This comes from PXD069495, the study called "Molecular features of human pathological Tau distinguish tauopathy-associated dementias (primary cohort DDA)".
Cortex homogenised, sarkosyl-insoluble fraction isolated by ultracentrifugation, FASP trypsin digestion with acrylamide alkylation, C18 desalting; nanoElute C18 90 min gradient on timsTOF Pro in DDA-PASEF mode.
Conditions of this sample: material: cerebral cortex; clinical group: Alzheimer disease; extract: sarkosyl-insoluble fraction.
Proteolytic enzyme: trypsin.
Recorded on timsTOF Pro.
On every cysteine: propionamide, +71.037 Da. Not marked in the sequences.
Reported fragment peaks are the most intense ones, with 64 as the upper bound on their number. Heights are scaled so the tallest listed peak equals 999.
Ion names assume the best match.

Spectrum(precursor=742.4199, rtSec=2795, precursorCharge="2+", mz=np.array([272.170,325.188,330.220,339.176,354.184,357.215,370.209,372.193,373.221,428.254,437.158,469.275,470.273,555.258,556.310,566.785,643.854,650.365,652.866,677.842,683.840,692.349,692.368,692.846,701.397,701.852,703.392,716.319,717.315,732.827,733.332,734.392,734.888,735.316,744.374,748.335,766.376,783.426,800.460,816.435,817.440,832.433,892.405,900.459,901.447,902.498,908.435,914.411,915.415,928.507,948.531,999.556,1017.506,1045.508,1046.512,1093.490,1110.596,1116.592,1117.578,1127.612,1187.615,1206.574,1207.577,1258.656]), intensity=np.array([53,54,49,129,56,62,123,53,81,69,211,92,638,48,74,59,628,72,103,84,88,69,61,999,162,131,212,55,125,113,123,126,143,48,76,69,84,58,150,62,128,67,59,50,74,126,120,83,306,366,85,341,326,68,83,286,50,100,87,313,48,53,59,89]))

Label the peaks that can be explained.
  272.170 y2
  357.215 b4
  373.221 y3
  469.275 y4-NH3
  556.310 b6
  701.397 y6
  783.426 b8
  800.460 y7
  928.507 y8
  999.556 y9
  1110.596 y10-NH3
  1127.612 y10

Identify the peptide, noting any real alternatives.
ATAIQAQVNTLTPR, 0.99